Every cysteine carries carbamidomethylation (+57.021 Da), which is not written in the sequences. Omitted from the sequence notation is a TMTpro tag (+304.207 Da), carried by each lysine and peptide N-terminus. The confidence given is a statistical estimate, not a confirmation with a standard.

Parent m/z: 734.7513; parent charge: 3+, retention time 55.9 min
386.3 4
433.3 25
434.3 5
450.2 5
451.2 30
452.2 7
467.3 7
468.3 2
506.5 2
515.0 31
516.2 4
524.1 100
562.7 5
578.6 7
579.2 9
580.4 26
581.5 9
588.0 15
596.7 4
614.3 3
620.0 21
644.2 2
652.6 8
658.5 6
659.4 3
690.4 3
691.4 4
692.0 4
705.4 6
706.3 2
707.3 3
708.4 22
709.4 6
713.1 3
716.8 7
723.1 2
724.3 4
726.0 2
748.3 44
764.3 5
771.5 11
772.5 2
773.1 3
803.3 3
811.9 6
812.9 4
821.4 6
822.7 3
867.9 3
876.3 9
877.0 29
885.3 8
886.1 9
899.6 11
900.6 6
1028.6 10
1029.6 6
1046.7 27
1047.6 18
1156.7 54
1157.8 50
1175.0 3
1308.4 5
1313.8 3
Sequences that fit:
  QPQLQEQPQLQEK [90%]
Modifications: only the fixed ones; Bonds covered: 9 of 12; Precursor neutral mass: 2201.232 Da; Residues whose order the peaks leave open: P2-Q3, P8-L10
Assigned peaks:
524.1,y6^2
1156.7,b7
1157.8,b7+i
748.3,b10^2
515.0,b6^2
451.2,y1
1046.7,y6
580.4,y2
433.3,b1
708.4,y3
1047.6,y6+i
588.0,y7^2
899.6,b5
771.5,b4
1028.6,b6
581.5,y2+i
652.6,y8^2
452.2,y1+i
900.6,b5+i
658.5,b3
709.4,y3+i
659.4,b3+i
773.1,y10^2
772.5,b4+i

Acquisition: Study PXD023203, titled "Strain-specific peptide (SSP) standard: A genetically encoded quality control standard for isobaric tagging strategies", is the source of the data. Sample organism: Mus musculus. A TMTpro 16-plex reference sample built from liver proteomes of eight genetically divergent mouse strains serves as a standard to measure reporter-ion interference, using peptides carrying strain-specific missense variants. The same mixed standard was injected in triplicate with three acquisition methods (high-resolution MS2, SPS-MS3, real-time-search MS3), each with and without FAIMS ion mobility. Sample details: material: liver; mixed channels: liver from 8 mouse strains (129S1/SvImJ, A/J, C57BL/6J, CAST/EiJ, NOD/ShiLtJ, NZO/HlLtJ, PWK/PhJ, WSB/EiJ). Enzyme used for proteolysis: trypsin. Spectra were acquired by CID fragmentation; the instrument was Orbitrap Eclipse. MS2 resolution: low (0.5 m/z tolerance).